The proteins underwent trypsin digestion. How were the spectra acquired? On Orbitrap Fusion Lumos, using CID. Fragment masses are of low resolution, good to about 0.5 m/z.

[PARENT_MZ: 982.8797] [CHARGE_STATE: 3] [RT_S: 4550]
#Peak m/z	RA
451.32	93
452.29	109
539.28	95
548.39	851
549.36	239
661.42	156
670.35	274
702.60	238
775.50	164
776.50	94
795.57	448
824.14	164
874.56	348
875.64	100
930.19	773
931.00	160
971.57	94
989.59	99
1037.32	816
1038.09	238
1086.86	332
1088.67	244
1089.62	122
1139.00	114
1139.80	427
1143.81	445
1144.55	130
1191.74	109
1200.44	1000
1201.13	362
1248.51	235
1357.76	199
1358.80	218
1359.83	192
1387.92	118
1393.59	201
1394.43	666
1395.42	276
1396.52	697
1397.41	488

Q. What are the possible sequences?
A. [+304.2071]-FSMPGFK[+304.2071]GEGPDVDVNLPK[+304.2071] - confident

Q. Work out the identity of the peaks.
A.
m/z 451.32: y1+
m/z 452.29: b1+
m/z 539.28: b2+
m/z 548.39: y2+
m/z 549.36: y2+ isotope
m/z 661.42: y3+
m/z 670.35: b3+
m/z 775.50: y4+
m/z 776.50: y4+ isotope
m/z 795.57: b9++
m/z 824.14: b10++
m/z 874.56: y5+
m/z 875.64: y5+ isotope
m/z 930.19: b12++
m/z 971.57: b6+ or y6-H2O+
m/z 989.59: y6+
m/z 1037.32: b14++
m/z 1086.86: b15++
m/z 1088.67: y7+
m/z 1089.62: y7+ isotope
m/z 1139.00: y16++
m/z 1143.81: b16++
m/z 1200.44: b17++
m/z 1248.51: y18++ or b18++
m/z 1357.76: y10+

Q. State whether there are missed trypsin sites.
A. 1 in total, after K7.

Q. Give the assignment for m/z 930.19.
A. The peak at m/z 930.19 comes from b12++, that is, the first 12 residues (FSMPGFKGEGPD), charge 2+.

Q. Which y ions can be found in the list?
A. y1, y2, y3, y4, y5, y6, y7, y10 and y16.